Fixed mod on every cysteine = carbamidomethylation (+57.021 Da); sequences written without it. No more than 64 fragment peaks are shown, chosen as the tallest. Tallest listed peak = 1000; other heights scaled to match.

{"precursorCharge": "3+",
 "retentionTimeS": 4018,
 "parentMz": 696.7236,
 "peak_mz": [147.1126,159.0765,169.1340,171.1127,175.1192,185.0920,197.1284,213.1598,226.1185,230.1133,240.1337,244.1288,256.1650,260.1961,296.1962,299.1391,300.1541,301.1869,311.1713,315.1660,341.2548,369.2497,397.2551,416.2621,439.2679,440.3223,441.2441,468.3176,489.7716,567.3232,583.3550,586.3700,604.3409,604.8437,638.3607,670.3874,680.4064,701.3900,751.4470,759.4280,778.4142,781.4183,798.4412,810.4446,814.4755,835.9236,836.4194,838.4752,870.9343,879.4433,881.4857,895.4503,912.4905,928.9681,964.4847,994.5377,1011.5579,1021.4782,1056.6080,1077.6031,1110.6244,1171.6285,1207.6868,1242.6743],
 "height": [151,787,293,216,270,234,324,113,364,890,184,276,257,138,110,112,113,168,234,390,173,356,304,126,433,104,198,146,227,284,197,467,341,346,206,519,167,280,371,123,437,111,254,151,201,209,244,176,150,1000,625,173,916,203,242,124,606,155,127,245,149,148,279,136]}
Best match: (+43.01)-SLAQKPAAAPVVNQSSVHLK 0.90
Modified residues: carbamylation on the N-terminus
Molecular formula: C91H154N28O28
Error: +0.1 ppm
Bonds covered: 14 of 19
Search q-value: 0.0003
Taxon: Nematostella vectensis
Precursor neutral mass: 2087.149 Da
Ion assignments: 147.1126 y1; 260.1961 y2; 397.2551 y3; 583.3550 y5; 670.3874 y6; 798.4412 y7; 912.4905 y8; 1011.5579 y9; 1110.6244 y10; 1207.6868 y11; 604.3409 y11^2+; 759.4280 y15^2+; 244.1288 b2; 315.1660 b3; 810.4446 b8; 881.4857 b9; 441.2441 b9^2+; 489.7716 b10^2+; 1077.6031 b11; 781.4183 y7-NH3; 994.5377 y9-NH3; 226.1185 b2-H2O; 169.1340 internal PV-CO; 197.1284 internal PV; 240.1337 internal PAA; 296.1962 internal PVV; 311.1713 internal PAAA; 604.8437 y11^2+ isotope

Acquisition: The material is from Nematostella vectensis. The proteins underwent trypsin digestion. MS instrument: Q Exactive | fragmentation: HCD.